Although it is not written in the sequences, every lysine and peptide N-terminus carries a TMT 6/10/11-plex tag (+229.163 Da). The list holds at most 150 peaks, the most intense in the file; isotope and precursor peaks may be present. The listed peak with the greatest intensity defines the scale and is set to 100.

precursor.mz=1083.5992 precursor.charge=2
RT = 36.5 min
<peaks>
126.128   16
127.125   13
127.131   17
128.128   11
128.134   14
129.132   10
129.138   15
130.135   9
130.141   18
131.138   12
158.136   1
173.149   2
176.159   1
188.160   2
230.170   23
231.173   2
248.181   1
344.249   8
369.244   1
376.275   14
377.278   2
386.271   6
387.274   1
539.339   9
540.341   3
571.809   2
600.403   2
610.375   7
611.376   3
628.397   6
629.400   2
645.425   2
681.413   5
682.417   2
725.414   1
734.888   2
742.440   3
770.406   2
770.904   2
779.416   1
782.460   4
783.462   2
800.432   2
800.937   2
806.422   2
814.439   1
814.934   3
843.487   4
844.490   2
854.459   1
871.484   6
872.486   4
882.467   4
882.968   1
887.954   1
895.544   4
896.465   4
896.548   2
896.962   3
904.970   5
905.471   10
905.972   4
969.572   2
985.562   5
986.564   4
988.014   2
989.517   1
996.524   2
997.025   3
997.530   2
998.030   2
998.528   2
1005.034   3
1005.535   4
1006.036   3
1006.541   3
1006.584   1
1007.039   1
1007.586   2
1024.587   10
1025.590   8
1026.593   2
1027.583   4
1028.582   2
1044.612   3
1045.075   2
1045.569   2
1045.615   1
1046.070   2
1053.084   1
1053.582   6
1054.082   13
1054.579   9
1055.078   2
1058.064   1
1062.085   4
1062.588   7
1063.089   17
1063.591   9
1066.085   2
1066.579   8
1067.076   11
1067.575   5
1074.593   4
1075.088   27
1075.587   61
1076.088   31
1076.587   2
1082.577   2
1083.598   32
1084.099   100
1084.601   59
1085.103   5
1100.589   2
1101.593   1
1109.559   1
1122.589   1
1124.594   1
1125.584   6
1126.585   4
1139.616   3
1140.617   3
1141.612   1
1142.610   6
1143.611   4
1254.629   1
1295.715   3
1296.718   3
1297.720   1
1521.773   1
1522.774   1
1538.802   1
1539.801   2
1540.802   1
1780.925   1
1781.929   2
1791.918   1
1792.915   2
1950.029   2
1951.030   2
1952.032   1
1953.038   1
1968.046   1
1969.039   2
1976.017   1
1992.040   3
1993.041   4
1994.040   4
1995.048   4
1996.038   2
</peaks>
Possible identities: {"RLENERDELTAAYK": 0.99}
Mods: only the fixed ones | Formula: C88[13C]8H158N24[15N]2O30 | Calculated mass: 2165.1846 Da | Bond coverage: 12 of 13 | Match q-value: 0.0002 | Source protein: Paramyosin, long form (Prm, P35415) | Protein positions: 461-474 | Organism: Drosophila melanogaster | Measured neutral mass: 2165.184 Da
Peak labels:
ion	m/z
y1	376.275
y2	539.339
y3	610.375
y4	681.413
y5	782.460
y6	895.544
y7	1024.587
y8	1139.616
y9	1295.715
y11	1538.802
y13	1780.925
b1	386.271
b3	628.397
b4	742.440
b5	871.484
b6	1027.583
b7	1142.610
b7²⁺	571.809
b12²⁺	814.439
y7-H2O	1006.584
y8-NH3	1122.589
y11-NH3	1521.773
b4-NH3	725.414
b5-NH3	854.459
b7-H2O	1124.594
b7-NH3	1125.584
b8-NH3	1254.629
b10-NH3²⁺	734.888
b11-NH3	1539.801
b11-NH3²⁺	770.406
a3	600.403
a5	843.487
precursor-H2O²⁺	1074.593
precursor-NH3²⁺	1075.088
precursor²⁺	1083.598
tag ion	230.170
reporter	126.128
reporter	127.125
reporter	127.131
reporter	128.128
reporter	128.134
reporter	129.132
reporter	129.138
reporter	130.135
reporter	130.141
reporter	131.138
tag ion 13C	231.173
y1 13C	377.278
b1 13C	387.274
y2 13C	540.341
y3 13C	611.376
b3 13C	629.400
y4 13C	682.417
b11-NH3²⁺ 13C	770.904
y5 13C	783.462
a5 13C	844.490
b5 13C	872.486
y6 13C	896.548
y7 13C	1025.590
y7 13C2	1026.593
b6 13C	1028.582
precursor-NH3²⁺ 13C	1075.587
precursor-NH3²⁺ 13C2	1076.088
precursor-NH3²⁺ 13C3	1076.587
b7-NH3 13C	1126.585
y8 13C	1140.617
y8 13C2	1141.612
b7 13C	1143.611
y9 13C	1296.718
y9 13C2	1297.720
y11-NH3 13C	1522.774
b11-NH3 13C	1540.802
y13 13C	1781.929

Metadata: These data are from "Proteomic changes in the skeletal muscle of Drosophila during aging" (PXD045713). organism=Drosophila melanogaster. Sample conditions: run type: fraction series; strain: w1118; material: thorax (skeletal muscle), male; mixed conditions: age 1 week and 8 weeks; fraction: 11. Proteins were digested with trypsin. Acquired on Orbitrap Fusion with HCD.